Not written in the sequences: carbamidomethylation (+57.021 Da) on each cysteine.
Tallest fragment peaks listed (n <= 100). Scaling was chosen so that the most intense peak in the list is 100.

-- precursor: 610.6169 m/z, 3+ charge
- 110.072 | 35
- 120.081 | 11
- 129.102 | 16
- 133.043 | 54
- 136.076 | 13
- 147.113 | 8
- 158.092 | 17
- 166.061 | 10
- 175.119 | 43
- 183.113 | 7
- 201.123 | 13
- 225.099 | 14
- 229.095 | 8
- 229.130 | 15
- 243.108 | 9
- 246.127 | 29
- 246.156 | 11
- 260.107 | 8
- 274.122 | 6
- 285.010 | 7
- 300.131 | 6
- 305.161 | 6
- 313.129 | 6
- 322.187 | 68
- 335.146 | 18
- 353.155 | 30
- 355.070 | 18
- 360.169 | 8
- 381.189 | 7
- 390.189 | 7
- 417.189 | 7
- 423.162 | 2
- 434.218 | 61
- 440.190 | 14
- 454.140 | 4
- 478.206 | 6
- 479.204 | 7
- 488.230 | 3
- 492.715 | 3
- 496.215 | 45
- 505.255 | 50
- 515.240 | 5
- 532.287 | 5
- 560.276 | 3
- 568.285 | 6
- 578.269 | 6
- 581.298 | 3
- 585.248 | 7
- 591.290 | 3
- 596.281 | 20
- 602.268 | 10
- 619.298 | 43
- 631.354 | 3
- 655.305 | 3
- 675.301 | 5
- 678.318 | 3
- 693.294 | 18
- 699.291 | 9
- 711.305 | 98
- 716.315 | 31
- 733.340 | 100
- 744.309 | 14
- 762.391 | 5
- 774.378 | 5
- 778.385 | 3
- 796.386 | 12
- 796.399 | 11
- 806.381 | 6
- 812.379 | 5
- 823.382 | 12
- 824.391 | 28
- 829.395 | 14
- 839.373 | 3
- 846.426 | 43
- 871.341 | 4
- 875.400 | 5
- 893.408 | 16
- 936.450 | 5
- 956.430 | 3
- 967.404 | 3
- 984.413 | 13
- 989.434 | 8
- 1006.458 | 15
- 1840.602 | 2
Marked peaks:
- 175.119: y(1)
- 246.156: y(2)
- 434.218: y(4)
- 505.255: y(5)
- 619.298: y(6)
- 733.340: y(7)
- 846.426: y(8)
- 1006.458: y(9)
- 560.276: y(10)(2+)
- 353.155: b(3)
- 440.190: b(4)
- 596.281: b(6)
- 711.305: b(7)
- 824.391: b(8)
- 984.413: b(9)
- 492.715: b(9)(2+)
- 158.092: y(1)-17
- 229.130: y(2)-17
- 360.169: y(3)-17
- 417.189: y(4)-17
- 488.230: y(5)-17
- 602.268: y(6)-17
- 716.315: y(7)-17
- 829.395: y(8)-17
- 989.434: y(9)-17
- 335.146: b(3)-18
- 423.162: b(4)-17
- 479.204: b(5)-18
- 578.269: b(6)-18
- 693.294: b(7)-18
- 806.381: b(8)-18
- 568.285: a(6)
- 796.399: a(8)
- 956.430: a(9)
- 225.099: int(HS)
- 229.095: int(NN)
- 243.108: int(NAG)
- 246.127: int(IC-28)
- 260.107: int(AGM)
- 274.122: int(IC)
- 300.131: int(NNA)
- 381.189: int(HSGV)
- 110.072: imm(H)
- 133.043: imm(C(cam))
Top hit: SQHSGVDICINNAGMAR
P(correct): 98%
Modifications: only the fixed ones | Monoisotopic mass: 1828.8309 Da | Error: -1.1 ppm | Explained intensity: 71% | Cleavages seen: 12 of 16 | From protein: Dehydrogenase/reductase SDR family member 11 (Dhrs11, Q3U0B3) | Location: 86-102 | Species: Mus musculus | Observed mass: 1828.829 Da | Order taken from the database: S1-H3, G5-V6, G14-M15

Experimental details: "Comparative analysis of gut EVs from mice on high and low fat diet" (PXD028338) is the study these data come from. The sample was sourced from Mus musculus. Sample details: material: small intestine-derived extracellular vesicles; treatment: high-fat diet; extract: ultracentrifugation and sucrose cushion EV pellet. Cleaved with trypsin. The peptides were measured on Q Exactive HF.